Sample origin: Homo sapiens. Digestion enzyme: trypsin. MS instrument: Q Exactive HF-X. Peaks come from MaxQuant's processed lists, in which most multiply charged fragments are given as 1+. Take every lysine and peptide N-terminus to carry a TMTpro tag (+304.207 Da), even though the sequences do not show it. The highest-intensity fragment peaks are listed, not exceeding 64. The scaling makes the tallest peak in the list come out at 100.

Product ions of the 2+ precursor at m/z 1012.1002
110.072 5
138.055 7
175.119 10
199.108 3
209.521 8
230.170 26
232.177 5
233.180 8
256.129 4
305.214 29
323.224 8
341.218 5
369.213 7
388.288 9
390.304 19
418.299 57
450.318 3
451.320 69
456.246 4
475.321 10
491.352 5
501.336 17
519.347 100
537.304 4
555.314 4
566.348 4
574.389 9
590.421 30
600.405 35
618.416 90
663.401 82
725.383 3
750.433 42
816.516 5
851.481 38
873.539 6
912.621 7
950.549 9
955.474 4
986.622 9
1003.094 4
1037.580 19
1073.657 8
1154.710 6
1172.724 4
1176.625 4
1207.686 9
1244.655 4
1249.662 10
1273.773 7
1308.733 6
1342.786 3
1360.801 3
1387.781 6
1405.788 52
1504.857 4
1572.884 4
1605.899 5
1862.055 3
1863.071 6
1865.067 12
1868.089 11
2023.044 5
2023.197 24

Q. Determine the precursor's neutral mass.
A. Computed: 2022.186 Da. Method: (m/z − 1.00728) × 2.

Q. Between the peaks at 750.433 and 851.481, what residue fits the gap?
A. Subtraction gives 101.048, which matches the residue mass of threonine (T) (101.048).

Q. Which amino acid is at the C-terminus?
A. It is lysine (K).

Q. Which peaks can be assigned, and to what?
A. y1 +K = 451.320, y2 +D = 566.348, y3 +P = 663.401, y4 +S = 750.433, y5 +T = 851.481, y6 +V = 950.549, y7 +S = 1037.580, y9 +GL = 1207.686, y10 +T = 1308.733, y11 +P = 1405.788, y12 +V = 1504.857, y13 +T = 1605.899, b1 +L = 418.299, b2 +T = 519.347, b3 +V = 618.416, b5 +PT = 816.516, b6 +G = 873.539, b7 +L = 986.622, b8 +S = 1073.657, b9 +V = 1172.724, b10 +T = 1273.773, b11 +S = 1360.801, b13 +PD = 1572.884, y11-H2O = 1387.781, b2-H2O = 501.336, b3-H2O = 600.405, b9-H2O = 1154.710, b11-H2O = 1342.786, a1 = 390.304, a2 = 491.352, a3 = 590.421, parent-H2O++ = 1003.094, parent = 2023.197, internal PT = 199.108, internal PTG = 256.129, internal PTGL = 369.213, internal PTGLS = 456.246, internal PTGLSV = 555.314, whole tag = 305.214

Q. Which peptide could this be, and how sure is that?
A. {"LTVPTGLSVTSPDK": "high"}

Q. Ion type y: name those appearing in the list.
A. y1, y2, y3, y4, y5, y6, y7, y9, y10, y11, y12 and y13.

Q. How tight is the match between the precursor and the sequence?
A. The error is 0.0 ppm relative to the theoretical m/z of 1012.1002.